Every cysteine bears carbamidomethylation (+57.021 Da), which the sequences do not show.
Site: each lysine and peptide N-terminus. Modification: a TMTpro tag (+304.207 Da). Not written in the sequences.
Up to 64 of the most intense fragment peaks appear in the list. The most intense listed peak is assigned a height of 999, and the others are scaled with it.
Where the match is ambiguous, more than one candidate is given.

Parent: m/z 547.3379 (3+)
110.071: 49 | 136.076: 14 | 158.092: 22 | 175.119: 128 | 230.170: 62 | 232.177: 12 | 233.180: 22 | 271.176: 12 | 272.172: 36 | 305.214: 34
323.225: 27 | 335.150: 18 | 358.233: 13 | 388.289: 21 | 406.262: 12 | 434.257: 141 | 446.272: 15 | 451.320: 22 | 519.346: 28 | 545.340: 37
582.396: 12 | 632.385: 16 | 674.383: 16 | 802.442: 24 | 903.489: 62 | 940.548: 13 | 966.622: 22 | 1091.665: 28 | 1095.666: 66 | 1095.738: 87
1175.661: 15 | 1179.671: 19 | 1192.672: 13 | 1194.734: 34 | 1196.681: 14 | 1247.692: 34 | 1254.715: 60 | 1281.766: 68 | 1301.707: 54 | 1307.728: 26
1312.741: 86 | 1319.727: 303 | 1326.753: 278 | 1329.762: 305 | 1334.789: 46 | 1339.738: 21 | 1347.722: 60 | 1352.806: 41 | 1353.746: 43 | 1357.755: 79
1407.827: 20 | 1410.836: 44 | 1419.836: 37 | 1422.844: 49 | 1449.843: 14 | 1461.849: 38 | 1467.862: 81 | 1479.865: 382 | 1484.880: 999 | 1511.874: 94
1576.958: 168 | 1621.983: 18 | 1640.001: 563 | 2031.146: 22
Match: KTQEVSALR 90%
Chemical formula: C59[13C]14H128N16[15N]4O21
Protein: Kinesin-like protein KIF21B (Kif21b, F1M5N7)
Taxon: Rattus norvegicus
Precursor neutral mass: 1638.992 Da
Peaks accounted for:
110.071: 49 (?) | 136.076: 14 (?) | 158.092: 22 (y1-NH3) | 175.119: 128 (y1) | 230.170: 62 (?) | 232.177: 12 (?) | 233.180: 22 (?) | 271.176: 12 (y2-NH3) | 272.172: 36 (?) | 305.214: 34 (cleaved tag)
323.225: 27 (?) | 335.150: 18 (?) | 358.233: 13 (?) | 388.289: 21 (?) | 406.262: 12 (?) | 434.257: 141 (?) | 446.272: 15 (y4) | 451.320: 22 (?) | 519.346: 28 (?) | 545.340: 37 (y5)
582.396: 12 (?) | 632.385: 16 (b6-H2O 2+) | 674.383: 16 (y6) | 802.442: 24 (y7) | 903.489: 62 (y8) | 940.548: 13 (?) | 966.622: 22 (b3) | 1091.665: 28 (?) | 1095.666: 66 (b4) | 1095.738: 87 (?)
1175.661: 15 (?) | 1179.671: 19 (?) | 1192.672: 13 (?) | 1194.734: 34 (b5) | 1196.681: 14 (?) | 1247.692: 34 (?) | 1254.715: 60 (?) | 1281.766: 68 (b6) | 1301.707: 54 (?) | 1307.728: 26 (?)
1312.741: 86 (?) | 1319.727: 303 (?) | 1326.753: 278 (?) | 1329.762: 305 (?) | 1334.789: 46 (b7-H2O) | 1339.738: 21 (?) | 1347.722: 60 (?) | 1352.806: 41 (b7) | 1353.746: 43 (?) | 1357.755: 79 (?)
1407.827: 20 (?) | 1410.836: 44 (?) | 1419.836: 37 (?) | 1422.844: 49 (?) | 1449.843: 14 (?) | 1461.849: 38 (?) | 1467.862: 81 (?) | 1479.865: 382 (?) | 1484.880: 999 (?) | 1511.874: 94 (?)
1576.958: 168 (?) | 1621.983: 18 (?) | 1640.001: 563 (precursor) | 2031.146: 22 (?)

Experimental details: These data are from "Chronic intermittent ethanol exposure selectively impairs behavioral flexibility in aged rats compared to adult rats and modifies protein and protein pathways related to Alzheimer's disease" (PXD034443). Species sampled: Rattus norvegicus. Experimental condition: material: hippocampus; time: young adult (8 weeks old at start); tmt mix: ethanol gavage and water gavage rats; fraction: 8. For digestion, trypsin was used. The mass spectrometer used for acquisition was Q Exactive HF.